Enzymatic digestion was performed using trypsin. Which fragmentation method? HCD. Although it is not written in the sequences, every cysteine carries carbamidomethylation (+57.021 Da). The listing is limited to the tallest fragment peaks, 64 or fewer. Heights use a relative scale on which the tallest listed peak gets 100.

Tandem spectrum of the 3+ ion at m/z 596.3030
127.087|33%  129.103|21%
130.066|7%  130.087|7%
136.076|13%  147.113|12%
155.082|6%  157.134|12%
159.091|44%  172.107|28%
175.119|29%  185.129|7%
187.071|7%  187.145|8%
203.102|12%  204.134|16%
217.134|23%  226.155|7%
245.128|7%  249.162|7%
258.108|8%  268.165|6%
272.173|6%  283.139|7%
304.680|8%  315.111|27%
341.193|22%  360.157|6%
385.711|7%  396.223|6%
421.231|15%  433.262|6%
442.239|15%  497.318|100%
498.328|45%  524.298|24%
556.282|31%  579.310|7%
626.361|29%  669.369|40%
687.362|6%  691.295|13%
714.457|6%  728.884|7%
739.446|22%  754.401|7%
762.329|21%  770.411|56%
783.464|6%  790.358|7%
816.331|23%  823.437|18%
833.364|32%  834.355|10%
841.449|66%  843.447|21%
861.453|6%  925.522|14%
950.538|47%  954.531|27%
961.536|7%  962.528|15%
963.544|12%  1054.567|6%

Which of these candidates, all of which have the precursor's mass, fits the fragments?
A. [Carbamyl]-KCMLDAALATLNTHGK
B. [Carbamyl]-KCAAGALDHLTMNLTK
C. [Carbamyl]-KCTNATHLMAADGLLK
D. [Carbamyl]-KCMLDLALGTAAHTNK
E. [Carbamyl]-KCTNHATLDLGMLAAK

A

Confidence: 99%
Fragment matches: 129.103 y1-H2O, 130.087 y1-NH3, 147.113 y1, 157.134 internal AL-CO, 172.107 b1, 185.129 internal AL, 187.071 internal DA, 204.134 y2, 258.108 internal DAA, 315.111 b2-NH3, 341.193 y3, 360.157 internal MLD, 385.711 y7^2+, 421.231 y8^2+, 442.239 y4, 556.282 y5, 669.369 y6, 691.295 b5, 762.329 b6, 770.411 y7, 816.331 b7-NH3, 823.437 y8-H2O, 833.364 b7, 841.449 y8, 954.531 y9